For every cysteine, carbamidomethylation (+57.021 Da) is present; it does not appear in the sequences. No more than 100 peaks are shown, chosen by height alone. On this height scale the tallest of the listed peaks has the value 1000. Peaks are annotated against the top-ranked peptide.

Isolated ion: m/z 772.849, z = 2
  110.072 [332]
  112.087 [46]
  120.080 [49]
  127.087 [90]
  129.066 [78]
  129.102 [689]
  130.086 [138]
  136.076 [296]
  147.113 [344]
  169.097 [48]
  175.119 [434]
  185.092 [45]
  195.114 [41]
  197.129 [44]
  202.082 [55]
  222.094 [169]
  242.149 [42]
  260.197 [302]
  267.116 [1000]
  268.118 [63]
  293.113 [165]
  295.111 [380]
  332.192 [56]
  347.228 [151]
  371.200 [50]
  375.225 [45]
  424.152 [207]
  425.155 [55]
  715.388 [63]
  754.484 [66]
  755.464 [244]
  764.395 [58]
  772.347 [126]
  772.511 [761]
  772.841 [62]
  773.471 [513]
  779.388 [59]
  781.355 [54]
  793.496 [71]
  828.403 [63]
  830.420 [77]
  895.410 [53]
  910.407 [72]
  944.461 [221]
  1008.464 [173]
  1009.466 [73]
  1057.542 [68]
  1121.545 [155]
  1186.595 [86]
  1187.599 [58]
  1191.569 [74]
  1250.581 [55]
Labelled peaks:
* 147.113 = y1+ +K
* 260.197 = y2+ +I
* 375.225 = y3+ +D
* 779.388 = y6+ +EM(ox)K
* 1008.464 = y8+ +ND
* 1121.545 = y9+ +L
* 1250.581 = y10+ +E
* 295.111 = b2+ +MY
* 424.152 = b3+ +E
* 129.102 = y1-H2O+
* 130.086 = y1-NH3+
* 830.420 = y7-CH4SO+
* 944.461 = y8-CH4SO+
* 1186.595 = y10-CH4SO+
* 267.116 = a2+
* 293.113 = int(YE)
* 136.076 = immonium Y
* 268.118 = a2+ isotope
* 425.155 = b3+ isotope
* 1009.466 = y8+ isotope
* 1187.599 = y10-CH4SO+ isotope
Ranking: {"MYELNDEM(ox)KDIK": "90%"}
Elemental formula: C65H105N15O24S2 | Monoisotopic mass: 1543.6898 Da | Protein: succinate dehydrogenase (DPMN_021450, A0A9D4NM66) | Protein's organism: Dreissena polymorpha | Order not shown by the fragments: M1-Y2, N5-D6, E7-K9

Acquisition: Sample origin: Dreissena polymorpha. The protease used was trypsin. MS used: Q Exactive.